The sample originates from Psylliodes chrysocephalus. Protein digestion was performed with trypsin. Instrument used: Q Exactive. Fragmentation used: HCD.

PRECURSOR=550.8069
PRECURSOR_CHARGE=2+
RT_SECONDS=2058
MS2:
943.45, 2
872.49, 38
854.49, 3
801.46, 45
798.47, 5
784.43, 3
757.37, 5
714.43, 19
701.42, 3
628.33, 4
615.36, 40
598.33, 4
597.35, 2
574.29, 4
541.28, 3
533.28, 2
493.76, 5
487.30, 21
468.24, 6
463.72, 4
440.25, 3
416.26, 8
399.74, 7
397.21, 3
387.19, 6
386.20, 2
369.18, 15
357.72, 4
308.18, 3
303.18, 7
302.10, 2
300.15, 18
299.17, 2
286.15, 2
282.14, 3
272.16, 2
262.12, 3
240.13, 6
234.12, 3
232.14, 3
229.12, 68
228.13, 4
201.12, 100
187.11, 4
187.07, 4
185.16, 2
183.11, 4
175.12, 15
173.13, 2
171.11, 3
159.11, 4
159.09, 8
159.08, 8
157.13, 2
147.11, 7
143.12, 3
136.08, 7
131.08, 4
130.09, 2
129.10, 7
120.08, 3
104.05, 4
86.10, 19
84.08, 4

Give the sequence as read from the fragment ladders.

The neutral mass is 1099.599 Da for the 2+ precursor at m/z 550.8069.

Reading the y ions from the C-terminus, with water plus a proton (19.018) as the start:
y1 175.12: +156.10 = R
y2 303.18: +128.06 = Q
y3 416.26: +113.08 = L/I
y4 487.30: +71.04 = A
y5 615.36: +128.06 = Q
y6 714.43: +99.07 = V
y7 801.46: +87.03 = S
y8 872.49: +71.03 = A
Taking the last y ion from MH+ leaves 228.12 = a gap that fits D + L/I, or E + V (order open)

Reading from the N-terminal end, the b series starts at a proton (1.007):
b2 229.12: +228.11 = a gap that fits D + L/I, or E + V, or M + P (order open)
b3 300.15: +71.03 = A
b4 387.19: +87.04 = S

So far the sequence reads [228.11 Da]ASVQALQR, with masses in place of the unread parts. Read L as L or I.

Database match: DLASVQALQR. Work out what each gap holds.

DL accounts for the 228.11 gap (calc. 228.111).
The whole peptide comes to 1099.599 Da, against 1099.599 measured.

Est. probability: 0.99
What each peak is:
a2 201.12
b2 229.12
y7 801.46
y5 615.36
y8 872.49
y4 487.30
y6 714.43
imm(L/I) 86.10
b3 300.15
b4-H2O 369.18
y1 175.12
y3 416.26
int(AS) 159.08
y2 303.18
b4 387.19
b5-H2O 468.24
y5-NH3 598.33
int(AS-CO) 131.08
int(VQ) 228.13
int(SV) 187.11
int(SV-CO) 159.11
y6++ 357.72
y8-H2O 854.49
y5++ 308.18
y7-NH3 784.43
b3-H2O 282.14
int(ASVQ) 386.20
y2-NH3 286.15
a3 272.16